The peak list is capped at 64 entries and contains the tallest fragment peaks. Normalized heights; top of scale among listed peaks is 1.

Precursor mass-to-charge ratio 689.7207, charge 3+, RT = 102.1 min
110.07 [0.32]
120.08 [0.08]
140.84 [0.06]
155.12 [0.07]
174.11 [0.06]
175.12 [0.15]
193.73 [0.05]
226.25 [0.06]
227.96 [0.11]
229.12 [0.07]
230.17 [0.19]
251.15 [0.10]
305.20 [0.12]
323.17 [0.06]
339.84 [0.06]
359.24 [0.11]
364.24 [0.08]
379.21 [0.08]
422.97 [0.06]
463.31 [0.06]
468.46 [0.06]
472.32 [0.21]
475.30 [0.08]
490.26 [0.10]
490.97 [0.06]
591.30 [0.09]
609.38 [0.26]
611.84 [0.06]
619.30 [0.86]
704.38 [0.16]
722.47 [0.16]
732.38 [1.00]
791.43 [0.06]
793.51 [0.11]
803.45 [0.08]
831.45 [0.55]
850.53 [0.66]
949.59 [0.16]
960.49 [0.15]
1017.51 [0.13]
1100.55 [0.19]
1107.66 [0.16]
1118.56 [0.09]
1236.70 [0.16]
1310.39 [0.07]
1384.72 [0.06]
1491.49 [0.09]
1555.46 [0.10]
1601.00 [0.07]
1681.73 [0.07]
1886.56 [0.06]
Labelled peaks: 175.12 y1, 359.24 y3, 472.32 y4, 609.38 y5, 305.20 y5^2, 722.47 y6, 793.51 y7, 850.53 y8, 949.59 y9, 475.30 y9^2, 1107.66 y11, 1236.70 y12, 490.26 b2, 619.30 b3, 732.38 b4, 831.45 b5, 960.49 b6, 1017.51 b7, 1118.56 b8, 1100.55 b8-H2O, 591.30 a3, 704.38 a4, 803.45 a5, 229.12 VE internal, 251.15 LH internal, 364.24 LHI internal, 379.21 GALH internal, 110.07 H immonium, 230.17 whole tag
Candidates, best first:
1. [+229.1629]-MEEIVEGTVGALHILAR (99%)
Calculated monoisotopic mass: 2066.1397 Da
Mass error: +0.3 ppm
Matched intensity: 82%
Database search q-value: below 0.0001
Order taken from the database: M1-E2, L15-A16

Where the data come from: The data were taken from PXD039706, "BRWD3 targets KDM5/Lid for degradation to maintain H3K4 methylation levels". Species: Drosophila melanogaster. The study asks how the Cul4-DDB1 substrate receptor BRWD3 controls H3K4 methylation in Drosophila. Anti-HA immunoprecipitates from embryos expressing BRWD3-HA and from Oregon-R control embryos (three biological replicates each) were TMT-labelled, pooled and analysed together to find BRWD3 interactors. Sample conditions: material: embryos; time: 18-24 h after egg laying; extract: anti-HA immunoprecipitation; mixed conditions: BRWD3-HA IP and Oregon-R control IP, 3 replicates each. The enzyme used for digestion was trypsin. Recorded with HCD fragmentation (instrument: Orbitrap Fusion).